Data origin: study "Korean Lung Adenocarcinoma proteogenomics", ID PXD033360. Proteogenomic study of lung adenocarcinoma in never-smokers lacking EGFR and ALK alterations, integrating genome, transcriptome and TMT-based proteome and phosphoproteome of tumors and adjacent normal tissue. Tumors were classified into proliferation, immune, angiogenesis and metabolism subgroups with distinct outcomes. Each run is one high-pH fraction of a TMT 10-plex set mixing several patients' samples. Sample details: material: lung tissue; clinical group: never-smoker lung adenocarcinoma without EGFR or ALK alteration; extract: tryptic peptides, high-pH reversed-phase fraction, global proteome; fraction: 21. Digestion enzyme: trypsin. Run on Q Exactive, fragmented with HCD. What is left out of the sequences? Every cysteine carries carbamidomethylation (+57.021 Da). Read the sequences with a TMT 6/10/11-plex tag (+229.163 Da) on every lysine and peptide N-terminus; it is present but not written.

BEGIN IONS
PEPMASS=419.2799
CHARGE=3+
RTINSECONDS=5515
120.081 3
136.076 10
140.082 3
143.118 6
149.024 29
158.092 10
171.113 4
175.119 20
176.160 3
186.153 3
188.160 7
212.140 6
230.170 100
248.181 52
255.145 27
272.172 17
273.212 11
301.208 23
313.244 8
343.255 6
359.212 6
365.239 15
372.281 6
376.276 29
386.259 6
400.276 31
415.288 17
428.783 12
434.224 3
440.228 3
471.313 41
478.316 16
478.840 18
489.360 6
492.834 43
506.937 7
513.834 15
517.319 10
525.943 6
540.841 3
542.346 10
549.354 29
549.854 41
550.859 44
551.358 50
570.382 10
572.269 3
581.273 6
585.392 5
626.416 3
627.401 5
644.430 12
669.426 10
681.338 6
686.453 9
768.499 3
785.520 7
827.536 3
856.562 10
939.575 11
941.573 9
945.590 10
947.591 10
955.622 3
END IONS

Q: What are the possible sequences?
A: AVAVGKPR - 99%

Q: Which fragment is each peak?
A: 175.12 is y1, 272.17 is y2, 686.45 is y4, 785.52 is y5, 856.56 is y6, 428.78 is y6²⁺, 955.62 is y7, 478.32 is y7²⁺, 301.21 is b1, 400.28 is b2, 471.31 is b3, 570.38 is b4, 627.40 is b5, 492.83 is b6²⁺, 158.09 is y1-NH3, 255.15 is y2-NH3, 669.43 is y4-NH3, 768.50 is y5-NH3, 273.21 is a1, 372.28 is a2, 585.39 is internal-AVGK, 230.17 is whole tag

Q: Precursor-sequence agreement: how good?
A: Against the calculated m/z of 419.2799, the error is +0.1 ppm.

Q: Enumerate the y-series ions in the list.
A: y1, y2, y4, y5, y6 and y7.

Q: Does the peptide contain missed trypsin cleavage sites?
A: No missed sites.

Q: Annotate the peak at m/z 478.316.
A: Peak m/z 478.316 -> y7²⁺: the last 7 residues (VAVGKPR), charge 2+.